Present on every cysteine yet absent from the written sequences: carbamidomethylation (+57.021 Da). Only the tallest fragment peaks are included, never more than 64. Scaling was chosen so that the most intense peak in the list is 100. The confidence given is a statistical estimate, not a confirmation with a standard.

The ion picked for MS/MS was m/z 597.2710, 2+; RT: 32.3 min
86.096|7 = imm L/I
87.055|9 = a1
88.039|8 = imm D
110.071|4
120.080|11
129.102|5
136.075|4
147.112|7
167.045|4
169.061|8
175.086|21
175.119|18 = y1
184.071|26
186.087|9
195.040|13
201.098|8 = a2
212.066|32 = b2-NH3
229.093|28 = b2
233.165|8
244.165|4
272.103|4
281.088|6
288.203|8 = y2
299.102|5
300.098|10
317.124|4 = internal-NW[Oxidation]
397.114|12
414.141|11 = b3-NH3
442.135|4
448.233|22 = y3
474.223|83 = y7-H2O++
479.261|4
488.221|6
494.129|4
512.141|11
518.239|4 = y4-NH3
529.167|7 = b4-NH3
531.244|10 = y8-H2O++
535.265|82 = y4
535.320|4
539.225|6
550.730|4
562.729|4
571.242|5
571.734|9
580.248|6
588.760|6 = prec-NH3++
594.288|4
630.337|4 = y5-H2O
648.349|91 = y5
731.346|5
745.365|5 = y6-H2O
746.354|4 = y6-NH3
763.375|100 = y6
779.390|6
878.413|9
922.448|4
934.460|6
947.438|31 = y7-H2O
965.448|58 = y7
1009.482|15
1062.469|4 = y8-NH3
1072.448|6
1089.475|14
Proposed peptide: NNW[Oxidation]DLSCLR
P(correct): 90%
Runners-up: -
Modified residues: oxidation on W3
Precursor error: -1.7 ppm
Matched intensity: 68%
Cleavages seen: 7 of 8
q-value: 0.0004
Neutral mass: 1192.527 Da
Residues the ladder does not order: none

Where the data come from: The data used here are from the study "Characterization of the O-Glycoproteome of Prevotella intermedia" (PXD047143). Organism: Prevotella intermedia ATCC 25611 = DSM 20706. Sample conditions: strain: ATCC 25611. Digestion protease: trypsin. Instrument | Orbitrap Fusion Lumos.